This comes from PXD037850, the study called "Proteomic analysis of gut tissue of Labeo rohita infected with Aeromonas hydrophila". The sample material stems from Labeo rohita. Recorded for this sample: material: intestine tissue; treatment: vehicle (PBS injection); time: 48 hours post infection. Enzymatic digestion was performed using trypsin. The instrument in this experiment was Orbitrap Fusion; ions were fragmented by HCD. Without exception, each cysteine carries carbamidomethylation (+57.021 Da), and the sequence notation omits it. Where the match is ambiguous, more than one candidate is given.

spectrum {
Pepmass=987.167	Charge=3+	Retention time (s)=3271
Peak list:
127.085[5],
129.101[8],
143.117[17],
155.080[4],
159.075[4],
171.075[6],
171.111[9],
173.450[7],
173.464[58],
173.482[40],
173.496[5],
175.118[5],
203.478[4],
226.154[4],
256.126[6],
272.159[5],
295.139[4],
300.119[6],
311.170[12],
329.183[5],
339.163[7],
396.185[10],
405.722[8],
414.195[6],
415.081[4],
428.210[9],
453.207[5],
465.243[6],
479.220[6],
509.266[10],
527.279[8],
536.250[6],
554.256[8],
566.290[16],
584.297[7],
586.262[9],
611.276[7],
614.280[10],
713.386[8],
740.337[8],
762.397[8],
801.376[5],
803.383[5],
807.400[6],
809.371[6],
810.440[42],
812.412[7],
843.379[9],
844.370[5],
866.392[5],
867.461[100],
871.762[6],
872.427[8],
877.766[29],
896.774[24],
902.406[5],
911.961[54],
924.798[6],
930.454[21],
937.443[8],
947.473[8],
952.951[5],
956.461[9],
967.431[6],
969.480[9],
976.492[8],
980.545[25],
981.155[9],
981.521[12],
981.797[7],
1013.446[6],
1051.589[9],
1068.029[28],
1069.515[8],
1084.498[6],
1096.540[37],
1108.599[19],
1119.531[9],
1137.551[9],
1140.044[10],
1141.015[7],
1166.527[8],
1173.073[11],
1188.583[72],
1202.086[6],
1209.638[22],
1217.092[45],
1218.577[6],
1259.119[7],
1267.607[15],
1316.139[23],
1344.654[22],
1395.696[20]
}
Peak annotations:
y9: 867.461
y26++: 1188.583
y19++: 911.961
y27++: 1217.092
y8: 810.440
y24++: 1096.540
y23++: 1068.029
y10: 980.545
y30+++: 896.774
b30++: 1316.139
b31++: 1344.654
y13: 1209.638
y31+++: 930.454
y15: 1395.696
y12: 1108.599
a2: 143.117
b7-H2O: 566.290
y28++: 1267.607
b4-H2O: 311.170
y25++: 1140.044
b6-H2O: 509.266
b14: 1137.551
b2: 171.111
p-H2O+++: 981.155
int(P(ox)GEK): 428.210
y11: 1051.589
b14-H2O: 1119.531
y7: 713.386
y8++: 405.722
y20++: 947.473
b6: 527.279
y16++: 762.397
b7: 584.297
int(PSGP): 339.163
y28-NH3++: 1259.119
int(P(ox)GE): 300.119
int(TGP): 256.126
int(P(ox)G): 171.075
b10-H2O: 807.400
int(GP-CO): 127.085
b4: 329.183
b3: 272.159
y1: 175.118
int(GP): 155.080
int(TG): 159.075
Interpretation: GLTGPTGPSGPSGAP(ox)GEKGETGAIGPP(ox)GLTGPR 70%
Observed mass: 2958.479 Da